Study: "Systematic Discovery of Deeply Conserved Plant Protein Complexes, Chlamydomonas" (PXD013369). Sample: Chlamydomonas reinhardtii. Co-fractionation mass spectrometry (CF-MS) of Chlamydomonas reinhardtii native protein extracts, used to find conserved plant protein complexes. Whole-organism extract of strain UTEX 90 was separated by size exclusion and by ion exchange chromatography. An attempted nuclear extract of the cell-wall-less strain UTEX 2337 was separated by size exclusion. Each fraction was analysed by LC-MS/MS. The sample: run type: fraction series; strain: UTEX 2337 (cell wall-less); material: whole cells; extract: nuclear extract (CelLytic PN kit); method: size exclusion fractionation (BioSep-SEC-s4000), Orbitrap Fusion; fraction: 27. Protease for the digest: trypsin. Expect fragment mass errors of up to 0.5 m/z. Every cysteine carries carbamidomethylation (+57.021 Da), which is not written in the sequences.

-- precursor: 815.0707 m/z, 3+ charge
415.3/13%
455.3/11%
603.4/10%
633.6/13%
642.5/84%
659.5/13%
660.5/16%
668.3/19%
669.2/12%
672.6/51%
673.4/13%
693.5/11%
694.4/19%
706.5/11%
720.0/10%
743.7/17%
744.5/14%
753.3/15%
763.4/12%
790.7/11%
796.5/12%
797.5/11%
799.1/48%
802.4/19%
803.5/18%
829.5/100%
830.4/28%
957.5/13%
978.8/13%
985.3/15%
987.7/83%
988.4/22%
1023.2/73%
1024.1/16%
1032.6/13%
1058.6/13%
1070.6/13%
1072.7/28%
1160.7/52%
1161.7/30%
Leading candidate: VSLVAPEHAQQPQTQPEGAQDGR (confidence 90%)
Calculated monoisotopic mass: 2442.1888 Da; Bonds covered: 11 of 22
Fragment assignments: 603.4 (y6), 829.5 (y8), 415.3 (y8(2+)), 957.5 (y9), 1058.6 (y10), 642.5 (y12(2+)), 706.5 (y13(2+)), 987.7 (y18(2+)), 1023.2 (y19(2+)), 1072.7 (y20(2+)), 753.3 (y21(3+)), 1032.6 (b10), 1160.7 (b11), 693.5 (b13(2+)), 985.3 (b19(2+)), 799.1 (b15-H2O(2+)), 830.4 (y8 iso1), 1161.7 (b11 iso1)